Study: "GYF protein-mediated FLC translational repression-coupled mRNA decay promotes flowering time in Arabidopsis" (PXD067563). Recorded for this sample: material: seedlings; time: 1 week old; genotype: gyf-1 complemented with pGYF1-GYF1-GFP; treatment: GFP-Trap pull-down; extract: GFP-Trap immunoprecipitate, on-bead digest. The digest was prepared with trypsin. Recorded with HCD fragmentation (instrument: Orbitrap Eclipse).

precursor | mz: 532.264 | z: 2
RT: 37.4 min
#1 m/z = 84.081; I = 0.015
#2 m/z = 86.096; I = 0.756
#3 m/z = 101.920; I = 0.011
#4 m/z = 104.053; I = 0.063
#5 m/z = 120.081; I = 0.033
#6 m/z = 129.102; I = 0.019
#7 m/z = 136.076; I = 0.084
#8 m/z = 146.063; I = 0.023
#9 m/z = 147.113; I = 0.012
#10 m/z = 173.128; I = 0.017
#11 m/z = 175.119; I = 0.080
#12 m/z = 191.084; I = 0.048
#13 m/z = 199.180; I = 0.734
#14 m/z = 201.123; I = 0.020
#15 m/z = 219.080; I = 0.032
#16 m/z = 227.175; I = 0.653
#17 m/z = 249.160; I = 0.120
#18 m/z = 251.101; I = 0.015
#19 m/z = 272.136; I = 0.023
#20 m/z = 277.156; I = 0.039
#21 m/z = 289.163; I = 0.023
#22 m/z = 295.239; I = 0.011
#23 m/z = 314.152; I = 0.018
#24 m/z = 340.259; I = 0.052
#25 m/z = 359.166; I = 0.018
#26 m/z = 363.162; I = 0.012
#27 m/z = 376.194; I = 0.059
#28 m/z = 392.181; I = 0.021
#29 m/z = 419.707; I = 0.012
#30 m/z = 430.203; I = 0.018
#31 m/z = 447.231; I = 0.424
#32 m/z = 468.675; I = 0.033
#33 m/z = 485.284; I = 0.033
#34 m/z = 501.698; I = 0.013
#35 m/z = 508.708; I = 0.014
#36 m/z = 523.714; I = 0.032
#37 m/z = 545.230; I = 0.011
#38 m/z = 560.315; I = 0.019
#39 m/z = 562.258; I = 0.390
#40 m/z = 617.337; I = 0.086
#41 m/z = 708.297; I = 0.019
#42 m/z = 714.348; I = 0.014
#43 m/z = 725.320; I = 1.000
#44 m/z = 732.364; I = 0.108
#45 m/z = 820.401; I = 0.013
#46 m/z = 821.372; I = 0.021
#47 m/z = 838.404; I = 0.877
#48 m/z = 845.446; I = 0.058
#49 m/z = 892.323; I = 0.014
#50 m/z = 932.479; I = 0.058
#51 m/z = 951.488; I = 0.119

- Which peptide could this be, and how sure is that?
  1) MSLDGLASNR: 99%

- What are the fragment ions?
  175.119: y1
289.163: y2
376.194: y3
447.231: y4
560.315: y5
617.337: y6
732.364: y7
845.446: y8
932.479: y9
219.080: b2
272.136: y2-NH3
359.166: y3-NH3
430.203: y4-NH3
714.348: y7-H2O
314.152: b3-H2O
191.084: a2
86.096: immonium L/I
104.053: immonium M

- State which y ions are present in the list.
  y1, y2, y3, y4, y5, y6, y7, y8 and y9.

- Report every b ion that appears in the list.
  b2.

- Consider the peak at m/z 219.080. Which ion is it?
  m/z 219.080 is b2: the first 2 residues (MS), charge 1+.

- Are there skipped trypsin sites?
  None.